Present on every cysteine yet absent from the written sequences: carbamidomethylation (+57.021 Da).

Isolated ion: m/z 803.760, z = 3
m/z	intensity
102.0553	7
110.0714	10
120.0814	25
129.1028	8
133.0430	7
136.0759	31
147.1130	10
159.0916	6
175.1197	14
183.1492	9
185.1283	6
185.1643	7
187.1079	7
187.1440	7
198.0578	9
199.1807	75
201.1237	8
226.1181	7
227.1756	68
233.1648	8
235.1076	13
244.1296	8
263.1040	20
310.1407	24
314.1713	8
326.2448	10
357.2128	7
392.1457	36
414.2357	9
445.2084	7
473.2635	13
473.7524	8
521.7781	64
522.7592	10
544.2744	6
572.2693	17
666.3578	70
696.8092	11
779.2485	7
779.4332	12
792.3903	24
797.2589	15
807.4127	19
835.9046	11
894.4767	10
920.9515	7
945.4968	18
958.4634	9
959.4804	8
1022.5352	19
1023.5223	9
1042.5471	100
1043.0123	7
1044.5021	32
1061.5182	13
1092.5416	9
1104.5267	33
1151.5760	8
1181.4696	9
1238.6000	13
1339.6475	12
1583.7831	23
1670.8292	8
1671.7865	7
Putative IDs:
  IIVSGVGLSPFTSEGADIPGHIDK, probability 99%
Chemical formula: C108H173N27O35
Theoretical neutral mass: 2408.2587 Da
Intensity explained: 39%
Bonds covered: 13 of 23
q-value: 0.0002
Species: Gallus gallus
Measured neutral mass: 2408.258 Da
Residues whose order the peaks leave open: S4-V6, G7-L8, P10-F11, G15-A16, P19-D23
What each peak is: 199.1807 a2, 666.3578 y6, 227.1756 b2, 120.0814 immonium F, 792.3903 y15++, 1583.7831 y15, 1022.5352 y10, 1238.6000 y12, 1339.6475 y13, 779.4332 y7, 835.9046 y16++, 894.4767 y8, 147.1130 y1, 326.2448 b3, 110.0714 immonium H, 244.1296 y2-H2O, 129.1028 y1-H2O, 1151.5760 y11, 920.9515 y18++, 357.2128 y3-H2O, 102.0553 immonium E

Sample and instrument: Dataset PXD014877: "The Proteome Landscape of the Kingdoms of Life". Protease used: trypsin. For these measurements the instrument was Q Exactive and fragmentation was done by HCD.